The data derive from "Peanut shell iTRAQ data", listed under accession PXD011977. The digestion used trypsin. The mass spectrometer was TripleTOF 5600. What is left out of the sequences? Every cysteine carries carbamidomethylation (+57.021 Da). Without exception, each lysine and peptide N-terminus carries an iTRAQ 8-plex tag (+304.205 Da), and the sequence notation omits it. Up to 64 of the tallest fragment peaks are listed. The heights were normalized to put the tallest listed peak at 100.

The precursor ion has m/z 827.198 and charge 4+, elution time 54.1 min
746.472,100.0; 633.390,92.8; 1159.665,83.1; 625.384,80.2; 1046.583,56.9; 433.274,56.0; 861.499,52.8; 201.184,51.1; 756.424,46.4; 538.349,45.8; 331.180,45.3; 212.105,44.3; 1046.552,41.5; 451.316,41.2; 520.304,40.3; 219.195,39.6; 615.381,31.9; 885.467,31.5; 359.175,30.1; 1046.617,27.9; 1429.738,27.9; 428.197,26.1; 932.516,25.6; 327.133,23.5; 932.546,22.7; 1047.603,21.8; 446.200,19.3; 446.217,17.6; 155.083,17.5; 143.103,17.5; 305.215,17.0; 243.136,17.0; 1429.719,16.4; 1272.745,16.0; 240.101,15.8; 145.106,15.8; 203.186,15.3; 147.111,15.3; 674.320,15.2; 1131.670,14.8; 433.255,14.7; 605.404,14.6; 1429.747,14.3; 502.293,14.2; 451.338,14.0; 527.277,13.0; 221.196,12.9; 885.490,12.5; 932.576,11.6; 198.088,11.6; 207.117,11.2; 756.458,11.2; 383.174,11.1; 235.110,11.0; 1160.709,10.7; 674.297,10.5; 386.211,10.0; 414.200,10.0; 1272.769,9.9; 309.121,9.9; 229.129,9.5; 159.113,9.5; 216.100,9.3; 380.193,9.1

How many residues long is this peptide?
26 residues.

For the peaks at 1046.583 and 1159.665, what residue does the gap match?
Gap 113.082: leucine or isoleucine (L/I), residue mass 113.084.

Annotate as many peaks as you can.
y1 +K (451.316), y2 +S (538.349), y3 +S (625.384), y4 +M (756.424), y5 +E (885.467), y11 (1429.738), b1 +Q (433.274), b2 +S (520.304), b3 +L (633.390), b4 +I (746.472), b5 +N(deam) (861.499), b6 +A (932.546), b8 +GG (1046.583), b9 +I (1159.665), b10 +I (1272.745), y7-H2O++ (527.277), b2-H2O (502.293), b3-H2O (615.381), a9 (1131.670), internal-PG (155.083), internal-QS-H2O (198.088), internal-PGG (212.105), internal-QS (216.100), internal-SF (235.110), internal-IE (243.136), internal-PGGF (359.175), cleaved tag (305.215)

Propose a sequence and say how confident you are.
- QSLIN(deam)AGGIIEQSFLPGGFSVEMSSK - confident

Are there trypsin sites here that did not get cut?
No missed cleavages.

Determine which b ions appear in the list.
b1, b2, b3, b4, b5, b6, b8, b9 and b10.

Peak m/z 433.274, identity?
m/z 433.274 represents b1, namely the first residue (Q), charge 1+.

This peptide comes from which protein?
Lipoxygenase (DS421_19g647410, A0A6B9V5K7), residues 573 to 598 (not unique: other genes encoding it, 1).